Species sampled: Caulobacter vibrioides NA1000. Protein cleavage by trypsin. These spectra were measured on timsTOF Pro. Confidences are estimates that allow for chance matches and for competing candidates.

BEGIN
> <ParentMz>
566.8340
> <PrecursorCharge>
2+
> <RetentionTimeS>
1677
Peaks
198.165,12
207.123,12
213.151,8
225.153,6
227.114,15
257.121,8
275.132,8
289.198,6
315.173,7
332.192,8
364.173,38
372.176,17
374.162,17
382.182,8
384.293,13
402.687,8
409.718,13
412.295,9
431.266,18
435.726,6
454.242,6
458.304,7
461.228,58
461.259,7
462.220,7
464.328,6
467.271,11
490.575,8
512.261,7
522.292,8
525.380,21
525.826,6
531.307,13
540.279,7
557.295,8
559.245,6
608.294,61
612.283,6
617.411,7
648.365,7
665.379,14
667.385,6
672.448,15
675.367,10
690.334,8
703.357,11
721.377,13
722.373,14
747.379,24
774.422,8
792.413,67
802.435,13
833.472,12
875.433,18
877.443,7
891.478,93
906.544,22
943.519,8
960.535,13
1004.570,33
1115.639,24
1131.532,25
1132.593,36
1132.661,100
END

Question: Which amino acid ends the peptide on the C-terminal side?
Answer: Alanine (A).

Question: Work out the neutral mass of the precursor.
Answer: The value is 1131.653 Da, the product of (m/z − 1.00728) and 2.

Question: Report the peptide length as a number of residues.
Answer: Peptide length = 10 residues.

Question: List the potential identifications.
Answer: {"KIVALFPHHA": "99%"}

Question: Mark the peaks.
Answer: {"227.114": "y2", "364.173": "y3", "461.228": "y4", "608.294": "y5", "721.377": "y6", "792.413": "y7", "891.478": "y8", "1004.570": "y9", "412.295": "b4", "525.380": "b5", "672.448": "b6", "906.544": "b8", "1132.661": "parent", "372.176": "int. PHH", "431.266": "int. VALF"}

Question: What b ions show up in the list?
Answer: b4, b5, b6 and b8.